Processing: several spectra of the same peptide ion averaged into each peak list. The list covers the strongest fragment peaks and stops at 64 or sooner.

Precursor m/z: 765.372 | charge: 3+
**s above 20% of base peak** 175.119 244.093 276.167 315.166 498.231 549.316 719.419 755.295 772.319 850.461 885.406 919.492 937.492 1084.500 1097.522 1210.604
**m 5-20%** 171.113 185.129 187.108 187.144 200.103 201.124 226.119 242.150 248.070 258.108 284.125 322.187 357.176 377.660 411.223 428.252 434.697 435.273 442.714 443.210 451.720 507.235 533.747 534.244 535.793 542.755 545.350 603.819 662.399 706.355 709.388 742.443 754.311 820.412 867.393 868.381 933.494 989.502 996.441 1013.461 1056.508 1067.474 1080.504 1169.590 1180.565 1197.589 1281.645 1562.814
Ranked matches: {"QEGRDADLQAIC[+57.0215]SMGINLFR": "99%"}
Modified residues: carbamidomethylation on C12
Share of listed intensity explained: 73%
Taxon: Escherichia coli
Stretches of unproven order: Q1-E2, G3-D7
Interpreted peaks: 175.119 = y1 | 322.187 = y2 | 435.273 = y3 | 549.316 = y4 | 662.399 = y5 | 719.419 = y6 | 850.461 = y7 | 937.492 = y8 | 1097.522 = y9 | 1210.604 = y10 | 1281.645 = y11 | 258.108 = b2 | 772.319 = b7 | 885.406 = b8 | 443.210 = b8 2+ | 1013.461 = b9 | 507.235 = b9 2+ | 1084.500 = b10 | 542.755 = b10 2+ | 1197.589 = b11 | 1080.504 = y9-NH3 | 754.311 = b7-H2O | 755.295 = b7-NH3 | 377.660 = b7-H2O 2+ | 867.393 = b8-H2O | 868.381 = b8-NH3 | 434.697 = b8-NH3 2+ | 996.441 = b9-NH3 | 498.231 = b9-H2O 2+ | 1067.474 = b10-NH3 | 533.747 = b10-H2O 2+ | 534.244 = b10-NH3 2+ | 1180.565 = b11-NH3 | 1056.508 = a10 | 1169.590 = a11 | 171.113 = internal GI | 185.129 = internal AI | 200.103 = internal QA | 242.150 = internal LQ | 248.070 = internal C[+57.0215]S | 357.176 = internal DLQ

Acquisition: The specimen is from Escherichia coli. Method used for fragmentation: HCD.